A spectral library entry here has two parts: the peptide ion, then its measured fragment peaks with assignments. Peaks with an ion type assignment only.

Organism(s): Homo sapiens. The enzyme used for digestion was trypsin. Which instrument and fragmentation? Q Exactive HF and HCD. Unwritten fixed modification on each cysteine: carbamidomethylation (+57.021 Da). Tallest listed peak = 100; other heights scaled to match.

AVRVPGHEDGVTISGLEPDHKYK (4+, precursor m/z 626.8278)
263.139 36 y6^3
266.162 17 int. HK
359.213 19 b7^2
394.207 31 y6^2
426.279 17 b4
478.241 24 int. PDHK
481.246 22 b9^2
509.757 54 b10^2
559.291 53 b11^2
575.334 27 y4
580.359 23 b6
600.810 100 b12-18^2
609.816 62 b12^2
641.308 20 int. PDHKY
657.851 20 b13-17^2
666.348 17 b13^2
729.380 42 b15-18^2
738.386 34 b15^2
787.411 89 y6
898.448 20 y7-18
1173.575 19 y10
Reliability: 0.99